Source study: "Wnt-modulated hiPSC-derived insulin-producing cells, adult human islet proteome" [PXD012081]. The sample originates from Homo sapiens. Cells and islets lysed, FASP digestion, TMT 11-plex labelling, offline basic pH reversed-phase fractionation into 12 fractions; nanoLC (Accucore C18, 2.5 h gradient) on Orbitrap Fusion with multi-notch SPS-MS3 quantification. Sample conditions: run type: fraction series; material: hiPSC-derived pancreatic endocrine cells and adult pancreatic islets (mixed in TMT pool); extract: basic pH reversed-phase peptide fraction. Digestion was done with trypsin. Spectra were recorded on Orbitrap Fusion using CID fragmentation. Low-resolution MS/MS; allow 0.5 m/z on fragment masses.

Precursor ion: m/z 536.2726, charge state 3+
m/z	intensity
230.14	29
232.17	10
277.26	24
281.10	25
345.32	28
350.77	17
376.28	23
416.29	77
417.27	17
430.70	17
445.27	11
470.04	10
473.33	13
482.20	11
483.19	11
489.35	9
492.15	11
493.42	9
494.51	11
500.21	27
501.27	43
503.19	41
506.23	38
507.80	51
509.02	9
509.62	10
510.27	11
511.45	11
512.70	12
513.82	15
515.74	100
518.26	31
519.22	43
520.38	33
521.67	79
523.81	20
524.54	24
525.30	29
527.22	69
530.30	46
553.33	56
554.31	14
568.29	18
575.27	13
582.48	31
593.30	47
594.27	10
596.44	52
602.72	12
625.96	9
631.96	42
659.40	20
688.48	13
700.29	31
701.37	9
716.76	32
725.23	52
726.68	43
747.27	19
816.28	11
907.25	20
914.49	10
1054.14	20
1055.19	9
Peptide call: (tmt)-EFSPGC(cam)FHAIGR
Conf.: 0.99
Close rivals: none
Modified residues: a TMT 6/10/11-plex tag on the N-terminus and carbamidomethylation on C6 | Molecular formula: C69[13C]4H108N19[15N]O19S | Theoretical neutral mass: 1605.7925 Da | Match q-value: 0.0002 | Protein: Toll-like receptor 3 (TLR3, O15455) | Location: 211-222 | Residues the ladder does not order: E1-F2, P4-G5
Fragment assignments: y2+ (232.17) | y5++ (277.26) | y3+ (345.32) | y6++ (350.77) | y4+ (416.29) | y4+ isotope (417.27) | y7++ (430.70) | b6-H2O++ (445.27) | b2+ (506.23) | y9++ (507.80) | parent-H2O+++ (530.30) | y5+ (553.33) | y5+ isotope (554.31) | b3-H2O+ (575.27) | b3+ (593.30) | b3+ isotope (594.27) | b8++ (596.44) | b9++ (631.96) | b10++ (688.48) | y6+ (700.29) | y6+ isotope (701.37) | b11++ (716.76)